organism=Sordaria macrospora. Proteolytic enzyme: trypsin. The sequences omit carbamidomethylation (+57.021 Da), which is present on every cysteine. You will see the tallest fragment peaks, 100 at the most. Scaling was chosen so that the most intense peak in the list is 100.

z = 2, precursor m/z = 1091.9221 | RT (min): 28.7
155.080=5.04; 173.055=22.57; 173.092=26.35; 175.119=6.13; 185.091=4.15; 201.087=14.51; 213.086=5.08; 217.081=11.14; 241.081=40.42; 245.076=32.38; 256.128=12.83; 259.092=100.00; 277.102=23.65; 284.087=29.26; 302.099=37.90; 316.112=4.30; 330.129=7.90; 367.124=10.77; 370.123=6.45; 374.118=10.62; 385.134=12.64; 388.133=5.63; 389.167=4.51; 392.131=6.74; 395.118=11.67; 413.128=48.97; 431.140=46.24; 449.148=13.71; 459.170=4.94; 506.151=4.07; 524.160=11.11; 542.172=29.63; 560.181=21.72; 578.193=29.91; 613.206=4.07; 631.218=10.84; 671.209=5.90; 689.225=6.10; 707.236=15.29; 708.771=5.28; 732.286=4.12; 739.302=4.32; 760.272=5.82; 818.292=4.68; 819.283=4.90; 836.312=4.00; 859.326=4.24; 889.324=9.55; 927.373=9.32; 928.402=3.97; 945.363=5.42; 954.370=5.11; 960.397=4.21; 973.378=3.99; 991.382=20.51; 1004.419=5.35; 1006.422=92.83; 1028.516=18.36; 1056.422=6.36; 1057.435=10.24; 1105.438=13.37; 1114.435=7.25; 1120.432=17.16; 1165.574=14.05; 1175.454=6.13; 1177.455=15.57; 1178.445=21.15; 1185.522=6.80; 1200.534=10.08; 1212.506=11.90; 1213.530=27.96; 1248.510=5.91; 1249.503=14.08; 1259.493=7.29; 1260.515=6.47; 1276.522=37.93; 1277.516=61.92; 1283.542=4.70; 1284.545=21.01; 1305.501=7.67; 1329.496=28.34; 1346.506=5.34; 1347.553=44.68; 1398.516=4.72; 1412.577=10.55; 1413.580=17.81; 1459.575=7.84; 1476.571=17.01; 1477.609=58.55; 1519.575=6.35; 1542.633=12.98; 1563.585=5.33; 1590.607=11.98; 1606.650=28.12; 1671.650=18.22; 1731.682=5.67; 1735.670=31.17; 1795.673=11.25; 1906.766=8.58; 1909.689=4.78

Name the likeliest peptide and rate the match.
  ATTDGM(ox)NFHEGVAEEEGDEE, probability 99%

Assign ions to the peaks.
  277.10 y2+
  392.13 y3+
  449.15 y4+
  578.19 y5+
  707.24 y6+
  1329.50 y12+
  1476.57 y13+
  1590.61 y14+
  1909.69 y17+
  1056.42 y19++
  173.09 b2+
  389.17 b4+
  991.38 b9+
  1120.43 b10+
  1177.46 b11+
  1276.52 b12+
  1347.55 b13+
  1906.77 b18+
  259.09 y2-H2O+
  374.12 y3-H2O+
  431.14 y4-H2O+
  560.18 y5-H2O+
  689.23 y6-H2O+
  889.32 y16-NH3++
  155.08 b2-H2O+
  256.13 b3-H2O+
  836.31 b8-H2O+
  973.38 b9-H2O+
  1259.49 b12-NH3+
  1459.58 b14-NH3+
  859.33 b16-NH3++
  945.36 b18-NH3++
  284.09 internal EGD-H2O
  302.10 internal EGD
  316.11 internal EEG
  330.13 internal AEE
  370.12 internal EEE-H2O
  388.13 internal EEE
  459.17 internal AEEE

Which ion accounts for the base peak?
m/z 259.092 is y2-H2O+: the last 2 residues (EE), charge 1+ after loss of water.

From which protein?
Sulfite reductase [NADPH] subunit beta (SMACR_07163, A0A8S8ZTY8), residues 1520 to 1539.

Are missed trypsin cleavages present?
No site was missed.